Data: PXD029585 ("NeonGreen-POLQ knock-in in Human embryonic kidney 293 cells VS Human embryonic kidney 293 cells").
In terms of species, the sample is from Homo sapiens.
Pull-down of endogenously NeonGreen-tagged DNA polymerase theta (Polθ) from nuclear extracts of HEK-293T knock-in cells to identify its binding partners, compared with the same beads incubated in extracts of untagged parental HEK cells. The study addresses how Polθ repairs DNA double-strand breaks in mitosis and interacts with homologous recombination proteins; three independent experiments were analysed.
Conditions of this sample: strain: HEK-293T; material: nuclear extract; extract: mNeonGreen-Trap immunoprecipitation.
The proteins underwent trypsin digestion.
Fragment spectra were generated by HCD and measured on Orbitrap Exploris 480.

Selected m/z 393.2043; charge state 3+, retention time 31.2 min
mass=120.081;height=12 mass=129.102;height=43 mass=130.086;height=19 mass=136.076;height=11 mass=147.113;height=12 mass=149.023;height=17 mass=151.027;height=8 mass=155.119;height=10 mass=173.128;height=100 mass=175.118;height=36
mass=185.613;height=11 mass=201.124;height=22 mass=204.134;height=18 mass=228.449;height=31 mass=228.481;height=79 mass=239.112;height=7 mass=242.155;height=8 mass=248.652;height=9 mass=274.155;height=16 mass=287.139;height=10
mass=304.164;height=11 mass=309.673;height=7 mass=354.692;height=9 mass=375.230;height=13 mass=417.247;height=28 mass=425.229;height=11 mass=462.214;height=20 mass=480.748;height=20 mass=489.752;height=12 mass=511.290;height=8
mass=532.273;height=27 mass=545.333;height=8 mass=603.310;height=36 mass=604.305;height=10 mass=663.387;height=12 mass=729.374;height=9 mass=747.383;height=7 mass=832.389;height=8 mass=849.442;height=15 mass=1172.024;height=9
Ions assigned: y1 = 175.12 | y2 = 304.16 | y3 = 417.25 | y4 = 532.27 | y5 = 603.31 | b4 = 462.21 | y2-NH3 = 287.14
Sequences that fit:
  GRM(ox)TLADIER, probability 99%
Mods: oxidation on M3
Cleavages seen: 6 of 9
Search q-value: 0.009
Neutral mass: 1176.591 Da
Order taken from the database: G1-T4